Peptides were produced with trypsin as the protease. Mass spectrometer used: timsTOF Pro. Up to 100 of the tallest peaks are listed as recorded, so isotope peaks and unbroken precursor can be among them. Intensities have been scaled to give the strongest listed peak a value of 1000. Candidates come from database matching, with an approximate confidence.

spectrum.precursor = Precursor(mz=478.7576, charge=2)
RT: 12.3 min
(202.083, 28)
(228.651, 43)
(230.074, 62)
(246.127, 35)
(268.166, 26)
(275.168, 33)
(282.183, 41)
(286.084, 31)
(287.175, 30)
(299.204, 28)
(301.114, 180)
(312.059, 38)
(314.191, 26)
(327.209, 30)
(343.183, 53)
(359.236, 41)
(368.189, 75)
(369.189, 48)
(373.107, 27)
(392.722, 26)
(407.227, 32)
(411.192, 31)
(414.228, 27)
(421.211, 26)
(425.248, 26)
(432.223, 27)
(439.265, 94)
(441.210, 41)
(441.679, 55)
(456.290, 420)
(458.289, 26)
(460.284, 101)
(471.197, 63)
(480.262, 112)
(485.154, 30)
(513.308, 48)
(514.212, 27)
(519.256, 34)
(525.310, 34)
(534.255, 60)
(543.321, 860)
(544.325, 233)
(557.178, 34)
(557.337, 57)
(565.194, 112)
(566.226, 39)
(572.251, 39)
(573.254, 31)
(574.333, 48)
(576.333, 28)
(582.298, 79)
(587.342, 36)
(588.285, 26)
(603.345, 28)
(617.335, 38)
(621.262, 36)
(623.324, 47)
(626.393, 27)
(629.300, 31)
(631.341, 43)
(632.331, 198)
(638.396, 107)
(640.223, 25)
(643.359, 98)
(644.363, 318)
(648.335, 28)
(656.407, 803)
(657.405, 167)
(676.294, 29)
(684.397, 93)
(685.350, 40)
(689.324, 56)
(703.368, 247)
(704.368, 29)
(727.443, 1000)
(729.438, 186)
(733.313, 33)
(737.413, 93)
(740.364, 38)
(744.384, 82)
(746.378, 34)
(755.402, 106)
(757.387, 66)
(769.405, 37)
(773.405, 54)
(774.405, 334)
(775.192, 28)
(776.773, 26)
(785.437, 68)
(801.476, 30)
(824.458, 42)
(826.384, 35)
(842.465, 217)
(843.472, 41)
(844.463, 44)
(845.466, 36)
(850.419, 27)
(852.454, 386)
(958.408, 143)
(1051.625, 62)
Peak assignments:
| m/z | ion |
|---|---|
| 359.236 | y3 +AIR |
| 456.290 | y4 +P |
| 228.651 | y4^2 |
| 543.321 | y5 +S |
| 656.407 | y6 +L |
| 727.443 | y7 +A |
| 842.465 | y8 +D |
| 230.074 | b2 +ND |
| 301.114 | b3 +A |
| 439.265 | y4-17 |
| 525.310 | y5-18 |
| 638.396 | y6-18 |
| 824.458 | y8-18 |
| 202.083 | a2 |
| 544.325 | y5 isotope |
| 657.405 | y6 isotope |
| 843.472 | y8 isotope |
Top candidate: NDALSPAIR 0.99
Formula: C40H69N13O14; Monoisotopic mass: 955.5087 Da; Error: -8.4 ppm; Neutral mass: 955.501 Da; Termini: one end was not made by the enzyme; Residues whose order the peaks leave open: A7-R9